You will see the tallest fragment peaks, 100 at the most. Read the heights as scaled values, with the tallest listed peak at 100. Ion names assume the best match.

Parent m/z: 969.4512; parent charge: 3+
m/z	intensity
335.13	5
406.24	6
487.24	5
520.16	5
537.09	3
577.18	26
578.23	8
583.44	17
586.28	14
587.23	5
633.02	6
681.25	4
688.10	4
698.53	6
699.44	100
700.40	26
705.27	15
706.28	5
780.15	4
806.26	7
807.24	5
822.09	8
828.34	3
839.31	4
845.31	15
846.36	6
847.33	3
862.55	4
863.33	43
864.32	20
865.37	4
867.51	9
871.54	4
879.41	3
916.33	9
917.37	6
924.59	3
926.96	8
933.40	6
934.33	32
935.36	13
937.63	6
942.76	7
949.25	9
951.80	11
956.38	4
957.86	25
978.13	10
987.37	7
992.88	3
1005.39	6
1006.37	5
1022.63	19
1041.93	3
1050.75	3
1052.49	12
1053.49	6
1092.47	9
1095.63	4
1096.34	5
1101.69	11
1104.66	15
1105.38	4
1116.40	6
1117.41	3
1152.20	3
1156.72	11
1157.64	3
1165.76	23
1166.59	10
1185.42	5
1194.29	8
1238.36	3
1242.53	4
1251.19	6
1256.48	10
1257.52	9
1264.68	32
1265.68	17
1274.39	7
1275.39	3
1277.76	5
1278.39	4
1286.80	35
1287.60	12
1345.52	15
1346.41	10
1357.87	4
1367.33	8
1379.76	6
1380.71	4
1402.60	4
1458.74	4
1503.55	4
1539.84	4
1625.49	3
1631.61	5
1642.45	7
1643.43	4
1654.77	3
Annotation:
mz,ion
335.13,y2
406.24,y3
487.24,b2
520.16,y4
577.18,y5
578.23,y5 isotope
583.44,b9++
586.28,b3
587.23,b3 isotope
699.44,b4
700.40,b4 isotope
705.27,y6
706.28,y6 isotope
806.26,y7
845.31,y8-H2O
863.33,y8
864.32,y8 isotope
867.51,b6
916.33,y9-H2O
924.59,b7
934.33,y9
935.36,y9 isotope
951.80,b15++
978.13,b16-H2O++
1005.39,y10
1006.37,y10 isotope
1022.63,b17++
1052.49,b8
1053.49,b8 isotope
1092.47,y11
1101.69,b19++
1104.66,y21++
1156.72,b20-H2O++
1165.76,b20++ or b9
1251.19,b22++
1264.68,b10
1265.68,b10 isotope
1286.80,b23++
1379.76,b11
1380.71,b11 isotope
1539.84,b12
1625.49,y15-NH3
1642.45,y15
1643.43,y15 isotope
1654.77,b13
Peptide: (tmt)-EQVLPAGQIVN(deam)C(cam)DC(cam)SAAGTQGNAC(cam)R - 95%
Elemental formula: C113[13C]4H193N36[15N]O43S3; Calculated monoisotopic mass: 2905.3320 Da; Mass error: -0.1 ppm; Share of listed intensity explained: 67%; Cleavages seen: 21 of 24; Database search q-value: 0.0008; Protein: Laminin subunit alpha-5 (LAMA5, O15230); Position in protein: 483-507; Species: Homo sapiens; Measured neutral mass: 2905.332 Da

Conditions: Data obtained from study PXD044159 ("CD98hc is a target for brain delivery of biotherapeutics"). Taxonomy: Homo sapiens. The digestion used trypsin. Precursors were fragmented using CID; instrument: Orbitrap Fusion. Fragment masses are of low resolution, good to about 0.5 m/z.